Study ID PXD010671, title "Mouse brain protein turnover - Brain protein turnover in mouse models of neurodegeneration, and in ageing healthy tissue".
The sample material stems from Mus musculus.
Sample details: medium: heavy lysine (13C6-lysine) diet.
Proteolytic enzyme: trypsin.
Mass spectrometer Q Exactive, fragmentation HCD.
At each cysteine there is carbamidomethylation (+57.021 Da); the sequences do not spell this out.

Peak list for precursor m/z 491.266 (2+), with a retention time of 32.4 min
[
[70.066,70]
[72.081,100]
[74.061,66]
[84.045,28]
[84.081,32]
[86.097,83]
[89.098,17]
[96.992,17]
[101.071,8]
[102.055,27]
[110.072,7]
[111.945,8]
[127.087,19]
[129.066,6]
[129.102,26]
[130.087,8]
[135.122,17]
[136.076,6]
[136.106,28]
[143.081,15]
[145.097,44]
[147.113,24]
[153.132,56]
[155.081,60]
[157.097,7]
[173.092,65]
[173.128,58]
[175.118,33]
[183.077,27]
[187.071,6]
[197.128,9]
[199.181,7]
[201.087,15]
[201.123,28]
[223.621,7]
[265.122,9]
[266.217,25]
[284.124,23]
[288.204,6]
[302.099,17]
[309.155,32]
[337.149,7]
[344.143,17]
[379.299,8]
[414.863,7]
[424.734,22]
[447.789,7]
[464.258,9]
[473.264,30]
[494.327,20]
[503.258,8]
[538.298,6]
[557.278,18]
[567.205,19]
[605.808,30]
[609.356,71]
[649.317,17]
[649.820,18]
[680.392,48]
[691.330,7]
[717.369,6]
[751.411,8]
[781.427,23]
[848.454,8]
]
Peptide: EATADDLIK[Label:13C(6)], confident
Modified residues: a heavy SILAC label on K9; Chemical formula: C35[13C]6H70N10O17; Calculated mass: 980.5122 Da; Intensity explained: 43%; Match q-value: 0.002; Protein's organism: Mus musculus; Order not shown by the fragments: E1-A2
Fragment matches:
74.061,immonium T
84.045,immonium E-H2O
86.097,immonium L/I
102.055,a1
135.122,y1-H2O
136.106,y1-NH3
153.132,y1
173.092,a2
183.077,b2-H2O
201.087,b2
266.217,y2
284.124,b3-H2O
302.099,internal-ADD
344.143,internal-DDL
379.299,y3
494.327,y4
609.356,y5
680.392,y6
781.427,y7